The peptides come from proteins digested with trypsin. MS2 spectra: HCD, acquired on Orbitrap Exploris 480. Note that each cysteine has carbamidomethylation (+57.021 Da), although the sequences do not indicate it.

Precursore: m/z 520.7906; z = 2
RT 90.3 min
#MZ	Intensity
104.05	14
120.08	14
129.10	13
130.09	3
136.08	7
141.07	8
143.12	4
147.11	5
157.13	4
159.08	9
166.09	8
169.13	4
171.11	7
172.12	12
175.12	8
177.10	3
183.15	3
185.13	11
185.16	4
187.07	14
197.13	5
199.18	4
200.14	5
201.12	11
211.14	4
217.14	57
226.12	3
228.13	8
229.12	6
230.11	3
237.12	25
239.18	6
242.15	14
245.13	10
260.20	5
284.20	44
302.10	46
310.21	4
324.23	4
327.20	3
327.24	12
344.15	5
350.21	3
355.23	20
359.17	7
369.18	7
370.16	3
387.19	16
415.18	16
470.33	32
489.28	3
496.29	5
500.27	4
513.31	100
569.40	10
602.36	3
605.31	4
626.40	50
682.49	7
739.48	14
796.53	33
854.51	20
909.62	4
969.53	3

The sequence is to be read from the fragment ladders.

The uncharged mass of the precursor at m/z 520.7906 (2+) is 1039.567 Da.

Start at 19.018 (water plus a proton) and follow the y series from the C-terminus:
y1 175.12: +156.10 = R
y? 513.31: +338.19 = an unread stretch
y? 626.40: +113.09 = L/I
y? 739.48: +113.08 = L/I
y? 854.51: +115.03 = D
y? 969.53: +115.02 = D
From: last y ion; to: whole peptide (MH+); difference: 71.04 = A

b-ion series, N-terminus onward, starting at 1.007 (a proton):
b? 187.07: +186.06 = a gap that could be W, or A + D, or E + G
b? 302.10: +115.03 = D
b? 415.18: +113.08 = L/I

Reading, N- to C-terminus: ADDLL{338.19}R (unresolved stretches are given as masses). Mass does not tell L from I, so L stands for either.

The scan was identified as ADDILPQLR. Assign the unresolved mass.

PQL accounts for the 338.19 gap (calc. 338.195).
Its calculated mass is 1039.566 Da, and the precursor gives 1039.567.

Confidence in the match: 99%
Marked peaks: 159.08 [a2]; 175.12 [y1]; 187.07 [b2]; 302.10 [b3]; 324.23 [int ILP]; 344.15 [int DDI]; 387.19 [a4]; 415.18 [b4]; 496.29 [y4-NH3]; 513.31 [y4]; 626.40 [y5]; 739.48 [y6]; 854.51 [y7]; 969.53 [y8]